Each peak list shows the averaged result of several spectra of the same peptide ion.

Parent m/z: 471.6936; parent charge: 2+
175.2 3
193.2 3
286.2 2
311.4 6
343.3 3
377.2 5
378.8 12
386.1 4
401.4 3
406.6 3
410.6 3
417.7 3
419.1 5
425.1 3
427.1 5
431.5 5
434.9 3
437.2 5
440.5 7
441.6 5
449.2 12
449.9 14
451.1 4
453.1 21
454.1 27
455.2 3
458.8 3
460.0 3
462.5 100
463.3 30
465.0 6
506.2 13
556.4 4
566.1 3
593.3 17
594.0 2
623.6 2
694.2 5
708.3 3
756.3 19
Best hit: ADYSESDR - 99%
Mods: none | Theoretical neutral mass: 941.3727 Da | Protein: Chromatin modification-related protein eaf6 (eaf6, O14240) | Location: 82-89 | Species: Schizosaccharomyces pombe | Residues the ladder does not order: A1-D2, S6-D7
Peak labels:
y1 +R	175.2
y3 +SD	377.2
y4 +E	506.2
y5 +S	593.3
y6 +Y	756.3
y6(2+)	378.8
b4	437.2
b4-H2O	419.1
p-H2O(2+)	462.5

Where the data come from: This sample is of Schizosaccharomyces pombe origin. Fragmentation | CID. MS2 resolution: low (0.5 m/z tolerance).